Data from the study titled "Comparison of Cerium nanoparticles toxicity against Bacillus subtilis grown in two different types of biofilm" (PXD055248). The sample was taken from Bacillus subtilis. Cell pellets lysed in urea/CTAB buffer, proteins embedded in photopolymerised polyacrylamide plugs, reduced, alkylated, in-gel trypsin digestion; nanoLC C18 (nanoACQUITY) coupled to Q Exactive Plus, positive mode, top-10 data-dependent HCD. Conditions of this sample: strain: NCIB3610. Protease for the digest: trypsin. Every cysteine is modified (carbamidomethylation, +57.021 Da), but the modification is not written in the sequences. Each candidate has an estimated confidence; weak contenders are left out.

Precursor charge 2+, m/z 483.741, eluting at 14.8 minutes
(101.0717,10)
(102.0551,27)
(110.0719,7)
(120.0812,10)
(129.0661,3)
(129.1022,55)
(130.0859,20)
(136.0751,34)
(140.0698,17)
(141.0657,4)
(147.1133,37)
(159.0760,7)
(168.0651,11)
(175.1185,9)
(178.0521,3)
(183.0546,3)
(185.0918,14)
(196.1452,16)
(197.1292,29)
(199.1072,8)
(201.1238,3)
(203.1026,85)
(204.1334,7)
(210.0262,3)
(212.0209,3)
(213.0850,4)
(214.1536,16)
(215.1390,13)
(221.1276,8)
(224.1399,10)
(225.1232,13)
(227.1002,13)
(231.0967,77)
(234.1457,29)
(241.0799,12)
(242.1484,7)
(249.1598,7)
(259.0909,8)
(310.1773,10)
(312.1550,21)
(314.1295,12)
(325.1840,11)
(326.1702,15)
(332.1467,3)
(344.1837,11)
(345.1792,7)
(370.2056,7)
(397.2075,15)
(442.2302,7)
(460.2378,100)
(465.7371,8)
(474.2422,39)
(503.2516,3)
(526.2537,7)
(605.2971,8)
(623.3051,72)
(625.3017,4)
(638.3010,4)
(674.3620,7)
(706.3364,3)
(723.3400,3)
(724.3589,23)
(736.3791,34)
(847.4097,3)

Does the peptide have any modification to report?
No modification to report.

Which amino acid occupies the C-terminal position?
Residue: lysine (K).

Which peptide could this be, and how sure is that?
- TELYPESK, 0.98

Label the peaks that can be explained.
y4 460.2378
a2 203.1026
b2 231.0967
y5 623.3051
y1-H2O 129.1022
y1 147.1133
Imm-Y 136.0751
y6 736.3791
y2 234.1457
Imm-E 102.0551
y5 2+ 312.1550
y1-NH3 130.0859
b3-H2O 326.1702
b3 344.1837
y5-H2O 605.2971
y3-H2O 345.1792
y4-H2O 442.2302
b2-H2O 213.0850
ELYP internal 503.2516
y7-H2O 847.4097